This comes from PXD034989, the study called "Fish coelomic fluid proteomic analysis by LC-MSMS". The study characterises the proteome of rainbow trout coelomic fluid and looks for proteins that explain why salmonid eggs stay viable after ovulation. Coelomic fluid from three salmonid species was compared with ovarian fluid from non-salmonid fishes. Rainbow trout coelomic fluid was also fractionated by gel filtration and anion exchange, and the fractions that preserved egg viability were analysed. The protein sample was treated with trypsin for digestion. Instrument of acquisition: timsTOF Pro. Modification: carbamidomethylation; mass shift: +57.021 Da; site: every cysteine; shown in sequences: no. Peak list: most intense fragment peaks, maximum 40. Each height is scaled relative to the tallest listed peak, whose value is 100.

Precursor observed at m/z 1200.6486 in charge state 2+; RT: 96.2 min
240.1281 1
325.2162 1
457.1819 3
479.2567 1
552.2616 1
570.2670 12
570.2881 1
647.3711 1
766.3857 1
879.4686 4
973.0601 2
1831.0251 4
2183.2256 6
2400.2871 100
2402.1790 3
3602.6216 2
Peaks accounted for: 457.1819: b5 | 552.2616: b6-H2O | 570.2670: b6 | 647.3711: y7 | 879.4686: b9 | 1831.0251: y18 | 2183.2256: y22 | 2400.2871: prec
Candidate: GCPAALPLVNIYNTLGVVGAATTK (60%)